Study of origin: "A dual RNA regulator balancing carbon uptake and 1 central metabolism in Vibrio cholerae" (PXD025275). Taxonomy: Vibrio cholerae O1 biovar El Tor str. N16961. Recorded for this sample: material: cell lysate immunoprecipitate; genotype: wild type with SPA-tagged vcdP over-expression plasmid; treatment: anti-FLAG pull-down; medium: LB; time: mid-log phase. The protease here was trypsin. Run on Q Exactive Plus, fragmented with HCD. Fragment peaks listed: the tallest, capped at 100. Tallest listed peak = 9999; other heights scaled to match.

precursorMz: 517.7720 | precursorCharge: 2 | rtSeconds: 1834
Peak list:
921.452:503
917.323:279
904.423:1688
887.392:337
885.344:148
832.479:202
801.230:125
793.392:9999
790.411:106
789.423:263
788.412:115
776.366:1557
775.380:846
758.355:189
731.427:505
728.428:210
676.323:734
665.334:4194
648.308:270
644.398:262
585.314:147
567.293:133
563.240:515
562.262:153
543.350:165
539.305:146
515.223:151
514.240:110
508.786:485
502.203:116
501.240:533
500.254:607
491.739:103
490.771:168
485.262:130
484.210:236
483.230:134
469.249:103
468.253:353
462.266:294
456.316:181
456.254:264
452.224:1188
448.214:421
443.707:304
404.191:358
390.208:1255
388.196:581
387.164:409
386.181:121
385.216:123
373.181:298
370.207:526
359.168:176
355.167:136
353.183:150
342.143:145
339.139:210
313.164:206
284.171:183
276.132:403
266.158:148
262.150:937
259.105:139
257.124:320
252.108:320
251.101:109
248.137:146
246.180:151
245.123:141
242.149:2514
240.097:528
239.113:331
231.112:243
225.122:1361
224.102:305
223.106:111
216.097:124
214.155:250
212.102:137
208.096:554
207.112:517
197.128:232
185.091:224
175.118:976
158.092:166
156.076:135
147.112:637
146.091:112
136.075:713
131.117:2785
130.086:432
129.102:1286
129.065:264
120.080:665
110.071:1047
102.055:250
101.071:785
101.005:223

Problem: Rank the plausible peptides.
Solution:
1. LQQFQQSR [secure]

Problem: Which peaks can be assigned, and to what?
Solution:
m/z 793.392: y6
m/z 665.334: y5
m/z 242.149: b2
m/z 904.423: y7-NH3
m/z 776.366: y6-NH3
m/z 225.122: b2-NH3
m/z 390.208: y3
m/z 452.224: y7-H2O++
m/z 175.118: y1
m/z 262.150: y2
m/z 775.380: y6-H2O
m/z 101.071: immonium Q
m/z 120.080: immonium F
m/z 500.254: y4-H2O
m/z 388.196: y6-H2O++
m/z 501.240: y4-NH3
m/z 370.207: b3
m/z 921.452: y7
m/z 276.132: int QF
m/z 404.191: int QQF
m/z 257.124: int QQ
m/z 373.181: y3-NH3
m/z 648.308: y5-NH3
m/z 214.155: a2
m/z 158.092: y1-NH3
m/z 353.183: b3-NH3
m/z 248.137: int QF-CO
m/z 245.123: y2-NH3
m/z 216.097: int QS

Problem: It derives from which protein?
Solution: Penicillin-binding protein activator LpoA (lpoA, Q9KUE0), residues 335 to 342.

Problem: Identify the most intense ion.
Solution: That peak, m/z 793.392, is y6: the last 6 residues (QFQQSR), charge 1+.

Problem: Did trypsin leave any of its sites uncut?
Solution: Missed cleavages: none.

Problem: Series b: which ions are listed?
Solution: b2 and b3.